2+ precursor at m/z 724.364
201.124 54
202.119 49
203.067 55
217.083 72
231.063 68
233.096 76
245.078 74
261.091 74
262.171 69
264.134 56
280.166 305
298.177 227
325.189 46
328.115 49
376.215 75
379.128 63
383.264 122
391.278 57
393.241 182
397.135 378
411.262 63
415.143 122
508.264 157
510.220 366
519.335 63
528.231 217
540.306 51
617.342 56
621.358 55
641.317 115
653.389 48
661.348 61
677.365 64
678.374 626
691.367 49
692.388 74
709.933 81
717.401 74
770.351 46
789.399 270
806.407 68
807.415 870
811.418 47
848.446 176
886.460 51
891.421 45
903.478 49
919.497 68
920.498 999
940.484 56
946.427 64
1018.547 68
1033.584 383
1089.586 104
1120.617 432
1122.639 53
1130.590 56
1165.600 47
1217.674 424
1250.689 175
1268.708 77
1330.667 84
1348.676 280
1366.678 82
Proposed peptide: DDPSLIEGLDNQK(+4) (prob. 99%)
Elemental formula: C60H94[2H]4N16O25
Intensity explained: 71%
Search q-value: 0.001
Order not shown by the fragments: N11-K13
Peak labels: 201.124: int(SL) | 203.067: a2 | 231.063: b2 | 262.171: y2-NH3 | 280.166: int(PSL-H2O) | 298.177: int(PSL) | 328.115: b3 | 376.215: y3-NH3 | 393.241: y3 | 397.135: b4-H2O | 411.262: int(PSLI) | 415.143: b4 | 508.264: y4 | 510.220: b5-H2O | 528.231: b5 | 540.306: int(PSLIE) | 621.358: y5 | 641.317: b6 | 661.348: y6-NH3 | 678.374: y6 | 770.351: b7 | 789.399: y7-H2O | 807.415: y7 | 903.478: y8-NH3 | 920.498: y8 | 1033.584: y9 | 1120.617: y10 | 1217.674: y11

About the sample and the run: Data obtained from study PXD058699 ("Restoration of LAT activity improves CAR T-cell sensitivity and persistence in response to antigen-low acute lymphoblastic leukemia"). The sample originates from Homo sapiens. Proteins were proteolysed with trypsin. Instrument = Q Exactive HF-X. Processing: isotope clusters collapsed and converted to charge 1; other peaks left as measured.